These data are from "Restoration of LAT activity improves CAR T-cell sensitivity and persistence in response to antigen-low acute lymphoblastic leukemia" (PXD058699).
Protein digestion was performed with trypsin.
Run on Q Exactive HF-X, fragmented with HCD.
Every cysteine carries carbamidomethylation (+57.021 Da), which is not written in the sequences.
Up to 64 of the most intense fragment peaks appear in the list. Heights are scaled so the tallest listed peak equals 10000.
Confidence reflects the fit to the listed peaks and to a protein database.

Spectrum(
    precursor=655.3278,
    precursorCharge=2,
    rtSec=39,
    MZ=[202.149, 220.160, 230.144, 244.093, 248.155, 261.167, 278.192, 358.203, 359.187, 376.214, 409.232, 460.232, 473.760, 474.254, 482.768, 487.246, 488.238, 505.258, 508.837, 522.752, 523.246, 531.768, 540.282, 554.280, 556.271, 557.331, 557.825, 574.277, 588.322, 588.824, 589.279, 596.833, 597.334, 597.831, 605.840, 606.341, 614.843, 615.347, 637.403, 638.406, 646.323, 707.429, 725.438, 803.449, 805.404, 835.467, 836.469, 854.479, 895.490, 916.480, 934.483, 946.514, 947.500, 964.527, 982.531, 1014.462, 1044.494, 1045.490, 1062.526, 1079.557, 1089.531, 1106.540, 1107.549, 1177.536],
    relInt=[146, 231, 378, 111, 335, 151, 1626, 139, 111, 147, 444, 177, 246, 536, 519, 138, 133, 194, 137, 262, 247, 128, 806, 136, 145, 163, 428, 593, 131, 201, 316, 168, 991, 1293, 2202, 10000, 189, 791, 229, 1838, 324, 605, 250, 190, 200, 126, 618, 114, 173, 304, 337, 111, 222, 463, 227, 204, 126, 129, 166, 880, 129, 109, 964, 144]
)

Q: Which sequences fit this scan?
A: K[Label:2H(4)]DQES[Phospho]PK[Label:2H(4)]MPR[Label:13C(6)] (99%)

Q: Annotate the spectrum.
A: 220.16 a2; 230.14 b2-H2O; 244.09 int DQ; 248.16 b2; 261.17 y2-NH3; 278.19 y2; 358.20 b3-H2O; 359.19 b3-NH3; 376.21 b3; 409.23 y3; 482.77 y8-H3PO4^2+; 487.25 b4-H2O; 505.26 b4; 522.75 y8-H2O^2+; 523.25 y8-NH3^2+; 540.28 y9-H3PO4^2+; 574.28 b5-H3PO4; 606.34 prec-H3PO4^2+; 638.41 y5; 646.32 prec-H2O^2+; 707.43 y6-H3PO4; 803.45 b7-H3PO4; 805.40 y6; 836.47 y7-H3PO4; 934.48 b8-H3PO4; 964.53 y8-H3PO4; 1014.46 b8-H2O; 1044.49 y8-H2O; 1045.49 y8-NH3; 1079.56 y9-H3PO4; 1177.54 y9

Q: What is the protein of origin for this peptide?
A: Phosphatidylinositol 3,4,5-trisphosphate 5-phosphatase 1 (INPP5D, Q92835), residues 1035 to 1044.

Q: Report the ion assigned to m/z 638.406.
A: You are looking at y5 at m/z 638.406, which corresponds to the last 5 residues (PKMPR), charge 1+.

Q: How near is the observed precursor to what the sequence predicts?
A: The m/z calculates to 655.3295, so the error is -2.6 ppm.

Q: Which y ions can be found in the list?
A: y2, y3, y5, y6 and y9.